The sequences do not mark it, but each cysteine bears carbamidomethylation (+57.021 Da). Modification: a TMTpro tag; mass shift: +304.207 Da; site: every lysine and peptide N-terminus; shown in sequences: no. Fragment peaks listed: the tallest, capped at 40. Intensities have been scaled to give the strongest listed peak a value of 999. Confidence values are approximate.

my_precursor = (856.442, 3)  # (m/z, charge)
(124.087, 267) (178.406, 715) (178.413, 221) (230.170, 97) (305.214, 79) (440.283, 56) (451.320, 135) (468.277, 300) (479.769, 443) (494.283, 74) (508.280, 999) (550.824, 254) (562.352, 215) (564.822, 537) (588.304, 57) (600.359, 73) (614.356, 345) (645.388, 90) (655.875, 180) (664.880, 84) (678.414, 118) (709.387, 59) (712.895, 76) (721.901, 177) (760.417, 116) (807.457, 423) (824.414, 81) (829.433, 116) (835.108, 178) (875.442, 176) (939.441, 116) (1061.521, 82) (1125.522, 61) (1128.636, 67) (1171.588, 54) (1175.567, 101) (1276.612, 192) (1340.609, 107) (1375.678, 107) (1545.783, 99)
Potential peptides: {"YPIEHGIITNWDDM[Oxidation]E[Dehydrated]K": 0.90}
Modified residues: oxidation on M14 and dehydration on E15; Calculated mass: 2566.3023 Da; Backbone bonds with an ion: 11 of 15; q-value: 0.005; Neutral mass: 2566.304 Da; Order not fixed by the main ion series: P2-I3, H5-I8
Fragment ions: 451.320 -> y1, 562.352 -> y2, 709.387 -> y3, 824.414 -> y4, 939.441 -> y5, 1125.522 -> y6, 1340.609 -> y8, 468.277 -> b1, 678.414 -> b3, 807.457 -> b4, 614.356 -> b8++, 664.880 -> b9++, 721.901 -> b10++, 645.388 -> y3-CH4SO, 760.417 -> y4-CH4SO, 875.442 -> y5-CH4SO, 1061.521 -> y6-CH4SO, 1175.567 -> y7-CH4SO, 1276.612 -> y8-CH4SO, 655.875 -> b9-H2O++, 712.895 -> b10-H2O++, 440.283 -> a1, 835.108 -> prec-CH4SO+++, 305.214 -> whole tag

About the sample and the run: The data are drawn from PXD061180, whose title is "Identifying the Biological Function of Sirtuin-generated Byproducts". Material from Homo sapiens was analysed. Protease: trypsin. Spectra were acquired by HCD fragmentation; the instrument was Orbitrap Fusion Lumos.